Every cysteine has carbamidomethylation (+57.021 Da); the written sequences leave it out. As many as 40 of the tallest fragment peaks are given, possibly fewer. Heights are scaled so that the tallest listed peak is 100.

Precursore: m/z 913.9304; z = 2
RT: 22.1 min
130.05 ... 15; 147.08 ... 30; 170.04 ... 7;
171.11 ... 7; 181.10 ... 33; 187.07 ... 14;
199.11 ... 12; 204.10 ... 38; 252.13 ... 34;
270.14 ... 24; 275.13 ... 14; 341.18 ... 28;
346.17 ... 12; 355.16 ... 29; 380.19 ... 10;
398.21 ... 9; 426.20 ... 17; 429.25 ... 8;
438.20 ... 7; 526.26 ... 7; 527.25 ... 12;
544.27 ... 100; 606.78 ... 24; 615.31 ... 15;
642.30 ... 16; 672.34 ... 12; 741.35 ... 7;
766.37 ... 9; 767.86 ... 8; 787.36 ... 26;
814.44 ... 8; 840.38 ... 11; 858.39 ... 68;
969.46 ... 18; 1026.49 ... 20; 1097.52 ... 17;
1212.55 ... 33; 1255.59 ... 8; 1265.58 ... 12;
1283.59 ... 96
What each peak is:
147.08  y1 +Q
204.10  y2 +G
275.13  y3 +A
346.17  y4 +A
615.31  y7 +APT
969.46  y11
429.25  b5
544.27  b6 +D
672.34  b8 +GA
787.36  b9 +D
858.39  b10 +A
1026.49  b12 +PA
1097.52  b13 +A
1212.55  b14 +D
606.78  b14(2+)
1283.59  b15 +A
642.30  b15(2+)
741.35  b17(2+) +PT
130.05  y1-17
187.07  y2-17
341.18  b4-17
526.26  b6-18
527.25  b6-17
840.38  b10-18
1265.58  b15-18
767.86  b18-18(2+)
1255.59  a15
171.11  int(PT-28)
181.10  int(PT-18)
199.11  int(PT)
252.13  int(APT-18)
270.14  int(APT)
355.16  int(ADAP)
426.20  int(PAADA)
Interpretation: KAASADGADAPAADAPTAAGQ (confidence 0.99)
Error: +1.1 ppm
Bond coverage: 13 of 20
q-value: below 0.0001
Protein's organism: Frankia alni

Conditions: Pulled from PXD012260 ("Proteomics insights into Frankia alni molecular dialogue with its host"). The sample comes from Frankia alni ACN14a. Recorded for this sample: strain: ACN14a. Enzymatic digestion was performed using trypsin. Instrument: Q Exactive.